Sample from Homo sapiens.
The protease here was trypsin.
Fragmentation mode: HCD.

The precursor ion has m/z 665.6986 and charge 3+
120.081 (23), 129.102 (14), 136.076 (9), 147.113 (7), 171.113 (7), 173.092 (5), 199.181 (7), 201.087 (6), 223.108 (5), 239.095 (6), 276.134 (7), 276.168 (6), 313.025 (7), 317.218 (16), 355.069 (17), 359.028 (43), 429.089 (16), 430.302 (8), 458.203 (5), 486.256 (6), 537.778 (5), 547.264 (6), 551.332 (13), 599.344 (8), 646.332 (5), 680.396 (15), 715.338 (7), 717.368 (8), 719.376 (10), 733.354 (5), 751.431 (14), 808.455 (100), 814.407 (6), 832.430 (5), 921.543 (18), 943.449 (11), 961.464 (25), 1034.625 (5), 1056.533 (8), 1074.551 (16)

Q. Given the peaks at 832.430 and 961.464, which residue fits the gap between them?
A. With a residue mass of 129.043, glutamate (E) matches the gap of 129.034.

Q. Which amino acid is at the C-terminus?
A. Residue: lysine (K).

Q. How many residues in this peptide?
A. It has 18 residues.

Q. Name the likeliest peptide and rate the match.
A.
1. EAFQKEVELIGASYIGLK, probability 0.99

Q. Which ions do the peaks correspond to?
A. {"imm F": 120.081, "y1-18": 129.102, "imm Y": 136.076, "y1": 147.113, "int(IG)": 171.113, "a2": 173.092, "b2": 201.087, "int(FQ)": 276.134, "y3": 317.218, "y4": 430.302, "b4-18": 458.203, "int(KEVE)": 486.256, "b9^2": 537.778, "y6": 680.396, "b6-18": 715.338, "b6": 733.354, "y7": 751.431, "y8": 808.455, "b7-18": 814.407, "b7": 832.430, "y9": 921.543, "b8-18": 943.449, "b8": 961.464, "y10": 1034.625, "b9-18": 1056.533, "b9": 1074.551}

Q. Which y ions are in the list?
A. y1, y3, y4, y6, y7, y8, y9 and y10.

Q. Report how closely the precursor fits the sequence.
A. The calculated m/z equals 665.6981; accordingly, the error equals +0.8 ppm.